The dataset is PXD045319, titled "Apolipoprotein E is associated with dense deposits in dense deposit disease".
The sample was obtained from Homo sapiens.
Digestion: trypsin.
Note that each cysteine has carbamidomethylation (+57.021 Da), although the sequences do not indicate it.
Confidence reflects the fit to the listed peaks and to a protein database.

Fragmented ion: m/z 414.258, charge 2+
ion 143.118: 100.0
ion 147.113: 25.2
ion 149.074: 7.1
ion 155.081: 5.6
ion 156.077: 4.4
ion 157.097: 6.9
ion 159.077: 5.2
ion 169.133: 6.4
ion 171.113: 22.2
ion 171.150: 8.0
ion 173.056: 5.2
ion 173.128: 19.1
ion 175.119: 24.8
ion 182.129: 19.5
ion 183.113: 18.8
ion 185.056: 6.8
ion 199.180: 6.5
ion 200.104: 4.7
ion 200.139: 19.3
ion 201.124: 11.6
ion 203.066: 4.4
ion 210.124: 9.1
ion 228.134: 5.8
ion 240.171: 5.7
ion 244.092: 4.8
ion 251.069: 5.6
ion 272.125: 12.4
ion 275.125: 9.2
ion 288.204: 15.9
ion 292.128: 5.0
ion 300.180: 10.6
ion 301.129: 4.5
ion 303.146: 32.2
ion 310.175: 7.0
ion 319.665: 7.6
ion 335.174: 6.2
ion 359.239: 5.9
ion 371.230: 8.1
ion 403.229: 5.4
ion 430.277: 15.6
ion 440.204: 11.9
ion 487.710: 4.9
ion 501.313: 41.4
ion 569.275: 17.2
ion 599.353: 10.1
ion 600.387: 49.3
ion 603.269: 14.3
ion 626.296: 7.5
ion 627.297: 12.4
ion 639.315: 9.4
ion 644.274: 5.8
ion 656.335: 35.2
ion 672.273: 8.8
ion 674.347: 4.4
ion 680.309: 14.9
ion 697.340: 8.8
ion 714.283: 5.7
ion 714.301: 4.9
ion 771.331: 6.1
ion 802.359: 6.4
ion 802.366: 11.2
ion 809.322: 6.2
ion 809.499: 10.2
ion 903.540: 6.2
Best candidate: QVVAAALR [firm, 99%]
Mods: none; Formula: C36H66N12O10; Intensity explained: 24%; Bonds covered: 6 of 7; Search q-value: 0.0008; Protein: Cytosolic phospholipase A2 beta (PLA2G4B, P0C869); Taxon: Homo sapiens; Precursor neutral mass: 826.501 Da; Order not shown by the fragments: Q1-V2
Ion assignments: 600.387: y6; 501.313: y5; 175.119: y1; 200.139: a2; 288.204: y2; 430.277: y4; 210.124: b2-H2O; 310.175: b3-NH3; 359.239: y3; 228.134: b2